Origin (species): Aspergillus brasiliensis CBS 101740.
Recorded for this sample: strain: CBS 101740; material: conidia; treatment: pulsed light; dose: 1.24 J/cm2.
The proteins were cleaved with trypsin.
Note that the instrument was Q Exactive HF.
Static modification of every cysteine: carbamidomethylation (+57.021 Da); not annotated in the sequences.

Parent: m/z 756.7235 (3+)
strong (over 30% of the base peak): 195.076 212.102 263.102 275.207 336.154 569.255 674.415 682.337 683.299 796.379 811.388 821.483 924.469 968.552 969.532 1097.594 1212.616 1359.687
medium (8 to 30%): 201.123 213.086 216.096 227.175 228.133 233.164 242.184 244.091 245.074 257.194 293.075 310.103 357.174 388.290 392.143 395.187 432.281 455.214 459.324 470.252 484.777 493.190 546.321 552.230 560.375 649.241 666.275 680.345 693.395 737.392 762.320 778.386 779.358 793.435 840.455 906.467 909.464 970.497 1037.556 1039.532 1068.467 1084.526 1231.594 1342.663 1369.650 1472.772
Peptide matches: {"NPDLENLLFDEFFNTAIKK": "95%"}
Modified residues: none; Molecular formula: C105H158N24O32; Calculated monoisotopic mass: 2267.1474 Da; Precursor error: +0.6 ppm; Backbone bonds with an ion: 14 of 18; Species: Aspergillus brasiliensis; Measured neutral mass: 2267.149 Da; Residues the ladder does not order: N1-P2, D3-E5
Marked peaks: [(195.08, "b2-NH3"), (212.10, "b2"), (213.09, "PD internal"), (216.10, "NT internal"), (227.18, "LL internal"), (228.13, "NL internal"), (242.18, "IK internal"), (244.09, "EN internal"), (245.07, "DE internal"), (257.19, "y2-H2O"), (263.10, "FD internal"), (275.21, "y2"), (310.10, "b3-NH3"), (357.17, "LEN internal"), (388.29, "y3"), (392.14, "FDE internal"), (455.21, "PDLE internal"), (459.32, "y4"), (484.78, "y8^2+"), (552.23, "b5-NH3"), (560.38, "y5"), (569.26, "b5"), (666.28, "b6-NH3"), (674.42, "y6"), (680.35, "y11^2+"), (682.34, "PDLENL internal"), (683.30, "b6"), (779.36, "b7-NH3"), (793.44, "y13^2+"), (796.38, "b7"), (821.48, "y7"), (906.47, "y15-NH3^2+"), (909.46, "b8"), (968.55, "y8"), (1097.59, "y9"), (1212.62, "y10"), (1342.66, "y11-NH3"), (1359.69, "y11"), (1472.77, "y12")]